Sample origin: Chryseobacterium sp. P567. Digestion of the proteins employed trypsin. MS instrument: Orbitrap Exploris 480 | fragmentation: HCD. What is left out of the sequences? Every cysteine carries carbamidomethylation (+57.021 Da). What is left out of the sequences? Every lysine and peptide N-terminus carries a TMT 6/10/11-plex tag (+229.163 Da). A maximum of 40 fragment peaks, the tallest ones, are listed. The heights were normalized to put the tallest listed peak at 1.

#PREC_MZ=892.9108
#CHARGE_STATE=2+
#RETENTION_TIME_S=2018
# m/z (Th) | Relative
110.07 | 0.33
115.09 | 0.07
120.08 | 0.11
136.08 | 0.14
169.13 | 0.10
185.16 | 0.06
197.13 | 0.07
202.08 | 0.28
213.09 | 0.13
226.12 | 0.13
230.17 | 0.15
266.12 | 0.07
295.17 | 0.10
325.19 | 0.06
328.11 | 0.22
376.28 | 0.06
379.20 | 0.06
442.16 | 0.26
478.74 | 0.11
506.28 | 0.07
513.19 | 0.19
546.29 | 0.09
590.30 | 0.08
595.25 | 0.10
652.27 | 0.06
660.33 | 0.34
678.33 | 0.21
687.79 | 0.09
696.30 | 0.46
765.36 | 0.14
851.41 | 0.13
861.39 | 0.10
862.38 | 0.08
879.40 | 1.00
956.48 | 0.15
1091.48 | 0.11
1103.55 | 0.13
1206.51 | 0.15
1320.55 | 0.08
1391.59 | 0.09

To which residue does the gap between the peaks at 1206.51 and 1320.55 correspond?
That is a gap of 114.04, so it matches asparagine (N) (residue mass 114.04).

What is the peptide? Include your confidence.
FEGDSNPDDNAVLY
Match confidence: high, 99%

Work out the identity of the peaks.
120.08 immonium F | 136.08 immonium Y | 230.17 cleaved tag | 295.17 y2 | 328.11 internal PDD | 442.16 internal NPDD | 506.28 b2 | 513.19 internal PDDNA | 678.33 b4 | 765.36 b5 | 851.41 a6 | 861.39 b6-H2O | 862.38 b6-NH3 | 879.40 b6 | 1091.48 b8 | 1206.51 b9 | 1320.55 b10 | 1391.59 b11

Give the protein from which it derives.
Phosphoribosylpyrophosphate synthetase (EU348_19715, A0A411DSE5, Chryseobacterium indologenes), residues 59 to 72; the same sequence is also encoded elsewhere (other genes: 4).

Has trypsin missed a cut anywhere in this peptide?
There are none.

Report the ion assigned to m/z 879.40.
The signal at m/z 879.40 corresponds to b6, namely the first 6 residues (FEGDSN), charge 1+.

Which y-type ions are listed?
y2.